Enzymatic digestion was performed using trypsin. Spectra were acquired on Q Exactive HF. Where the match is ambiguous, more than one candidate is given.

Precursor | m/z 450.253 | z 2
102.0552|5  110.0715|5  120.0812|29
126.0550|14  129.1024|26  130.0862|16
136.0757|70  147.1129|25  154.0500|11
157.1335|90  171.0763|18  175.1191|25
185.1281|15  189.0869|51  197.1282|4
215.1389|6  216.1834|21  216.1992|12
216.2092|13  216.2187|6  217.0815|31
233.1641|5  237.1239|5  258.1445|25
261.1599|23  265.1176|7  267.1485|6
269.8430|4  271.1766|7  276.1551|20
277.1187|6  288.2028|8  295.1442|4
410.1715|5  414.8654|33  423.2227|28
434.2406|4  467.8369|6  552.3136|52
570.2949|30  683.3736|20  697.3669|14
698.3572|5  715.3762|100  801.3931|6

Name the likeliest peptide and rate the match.
ALYTYLR
Reliability: 85%
Other possibilities: something else (confidence 15%)

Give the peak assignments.
- 175.12: y1 +R
- 288.20: y2 +L
- 552.31: y4 +TY
- 715.38: y5 +Y
- 185.13: b2 +AL
- 271.18: y2-NH3
- 434.24: y3-NH3
- 697.37: y5-H2O
- 698.36: y5-NH3
- 157.13: a2
- 237.12: YT-CO internal
- 265.12: YT internal
- 136.08: immonium Y

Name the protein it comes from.
Threonine synthase (thrC, B9L5S6, Nautilia profundicola), residues 78 to 84.

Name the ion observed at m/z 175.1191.
That peak, m/z 175.1191, is y1: the last residue (R), charge 1+.

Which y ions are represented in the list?
y1, y2, y4 and y5.

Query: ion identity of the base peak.
Ion y5 is the peak at m/z 715.3762: the last 5 residues (YTYLR), charge 1+.